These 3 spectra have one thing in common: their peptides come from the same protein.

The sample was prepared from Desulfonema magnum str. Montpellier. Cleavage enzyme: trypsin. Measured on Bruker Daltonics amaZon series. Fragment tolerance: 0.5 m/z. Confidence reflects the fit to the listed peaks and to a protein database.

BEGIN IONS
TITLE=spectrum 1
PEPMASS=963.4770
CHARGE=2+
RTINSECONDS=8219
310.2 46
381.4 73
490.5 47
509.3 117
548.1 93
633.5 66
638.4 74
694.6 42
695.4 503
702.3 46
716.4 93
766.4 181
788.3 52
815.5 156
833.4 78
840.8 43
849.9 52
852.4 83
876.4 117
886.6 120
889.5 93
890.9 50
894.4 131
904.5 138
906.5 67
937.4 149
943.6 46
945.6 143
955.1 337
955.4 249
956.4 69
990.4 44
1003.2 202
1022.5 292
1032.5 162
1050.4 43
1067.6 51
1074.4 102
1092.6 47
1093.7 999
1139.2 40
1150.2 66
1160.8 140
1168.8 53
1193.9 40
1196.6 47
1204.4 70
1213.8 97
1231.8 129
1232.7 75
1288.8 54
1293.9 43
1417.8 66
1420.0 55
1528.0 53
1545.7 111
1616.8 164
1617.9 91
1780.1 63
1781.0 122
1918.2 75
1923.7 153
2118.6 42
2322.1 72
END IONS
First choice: DLFSGLTVAQQAGEQAYK, very strong
Assigned peaks:
y10: 1093.7
y6: 695.4
y9: 1022.5
p-17^2+: 955.4
y7: 766.4
b16: 1616.8
b10: 1032.5
b8-18: 815.5
b11: 1160.8
b9: 904.5
y8: 894.4
b12: 1231.8
b9-18: 886.6
y4: 509.3
y8-18: 876.4
b15: 1545.7
b12-18: 1213.8
b7-18: 716.4
b16 iso1: 1617.9
b8: 833.4
b12 iso1: 1232.7
y5: 638.4
y3: 381.4
b14: 1417.8
b6: 633.5
b17: 1780.1
b13: 1288.8
y2: 310.2

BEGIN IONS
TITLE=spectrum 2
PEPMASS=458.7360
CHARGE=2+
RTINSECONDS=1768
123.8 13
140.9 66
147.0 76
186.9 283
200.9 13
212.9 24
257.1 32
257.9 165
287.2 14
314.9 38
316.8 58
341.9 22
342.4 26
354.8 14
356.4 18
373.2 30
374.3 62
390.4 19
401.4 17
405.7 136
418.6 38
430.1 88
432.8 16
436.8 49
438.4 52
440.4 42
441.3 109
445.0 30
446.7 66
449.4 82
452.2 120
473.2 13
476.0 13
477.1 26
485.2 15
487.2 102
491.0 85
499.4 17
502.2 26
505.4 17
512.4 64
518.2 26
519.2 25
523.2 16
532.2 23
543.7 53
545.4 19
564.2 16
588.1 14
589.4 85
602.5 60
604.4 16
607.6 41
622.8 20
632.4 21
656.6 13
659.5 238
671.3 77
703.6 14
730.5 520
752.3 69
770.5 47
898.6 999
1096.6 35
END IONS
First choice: GEAGDIQVK, very strong
Assigned peaks:
y7: 730.5
b2: 186.9
y6: 659.5
b3: 257.9
y4: 487.2
b5: 430.1
b7: 671.3
y1: 147.0
b8-18: 752.3
y3: 374.3
y5: 602.5
b8: 770.5
b4: 314.9

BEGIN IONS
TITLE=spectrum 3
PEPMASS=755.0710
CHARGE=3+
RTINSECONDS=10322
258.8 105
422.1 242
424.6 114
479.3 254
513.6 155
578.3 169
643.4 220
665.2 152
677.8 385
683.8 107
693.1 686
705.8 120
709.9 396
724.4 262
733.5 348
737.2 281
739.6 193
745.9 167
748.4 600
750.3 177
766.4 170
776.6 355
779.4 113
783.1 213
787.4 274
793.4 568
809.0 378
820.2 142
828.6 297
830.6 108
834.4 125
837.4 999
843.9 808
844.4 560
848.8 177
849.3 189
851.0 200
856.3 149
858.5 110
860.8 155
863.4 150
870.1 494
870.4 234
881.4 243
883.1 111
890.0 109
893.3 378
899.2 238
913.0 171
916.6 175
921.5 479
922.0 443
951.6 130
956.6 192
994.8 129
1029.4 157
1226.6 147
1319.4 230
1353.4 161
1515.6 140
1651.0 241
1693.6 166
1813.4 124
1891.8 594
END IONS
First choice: LAYSLVESGLHDMVAVVGFQK, very strong
Assigned peaks:
b16^2+: 843.9
y7: 748.4
b18^2+: 921.5
y15^2+: 809.0
b17^2+: 893.3
b7: 776.6
y4: 479.3
y3: 422.1
b12^2+: 643.4
y5: 578.3
b8: 863.4
b14: 1515.6
b19^2+: 994.8
b16-18^2+: 834.4
y16^2+: 858.5

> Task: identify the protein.
propanoyl-CoA C-acyltransferase (dnm_055560, A0A975BR19).

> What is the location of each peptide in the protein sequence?
LAYSLVESGLHDMVAVVGFQK (92-112), DLFSGLTVAQQAGEQAYK (255-272), GEAGDIQVK (356-364).

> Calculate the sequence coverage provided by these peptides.
12% of the sequence (48 out of 388 residues).